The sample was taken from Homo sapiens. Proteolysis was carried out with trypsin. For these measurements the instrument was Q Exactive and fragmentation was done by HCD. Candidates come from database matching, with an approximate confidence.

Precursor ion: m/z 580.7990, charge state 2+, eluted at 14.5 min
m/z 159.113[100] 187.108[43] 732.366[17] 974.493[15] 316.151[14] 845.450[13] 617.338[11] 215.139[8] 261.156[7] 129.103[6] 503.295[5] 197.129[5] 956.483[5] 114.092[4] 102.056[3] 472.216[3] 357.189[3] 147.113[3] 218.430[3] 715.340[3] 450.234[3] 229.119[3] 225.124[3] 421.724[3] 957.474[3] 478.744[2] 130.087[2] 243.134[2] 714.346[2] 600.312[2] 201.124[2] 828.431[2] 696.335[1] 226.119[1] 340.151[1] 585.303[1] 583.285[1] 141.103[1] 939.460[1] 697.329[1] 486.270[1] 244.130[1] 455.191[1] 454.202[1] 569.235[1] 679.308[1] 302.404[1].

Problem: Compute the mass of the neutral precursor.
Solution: 1159.583 Da = 2 × (m/z − 1.00728).

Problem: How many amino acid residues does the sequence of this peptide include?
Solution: It has 9 residues.

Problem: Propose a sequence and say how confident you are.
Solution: SVEIDNK[GG]NK
Reliability: high

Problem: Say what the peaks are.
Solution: 159.113 [a2], 187.108 [b2], 732.366 [y5], 974.493 [y7], 316.151 [b3], 845.450 [y6], 617.338 [y4], 215.139 [internal-EI-CO], 261.156 [y2], 129.103 [y1-H2O], 503.295 [y3], 956.483 [y7-H2O], 102.056 [immonium E], 472.216 [internal-DNK[GG]], 357.189 [internal-NK[GG]], 147.113 [y1], 715.340 [y5-NH3], 229.119 [internal-VE], 225.124 [internal-EI-H2O], 957.474 [y7-NH3], 478.744 [y7-H2O++], 130.087 [y1-NH3], 243.134 [internal-EI], 600.312 [y4-NH3], 201.124 [internal-VE-CO], 828.431 [y6-NH3], 585.303 [internal-IDNK[GG]], 486.270 [y3-NH3], 244.130 [y2-NH3]

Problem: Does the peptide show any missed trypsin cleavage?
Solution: None were missed.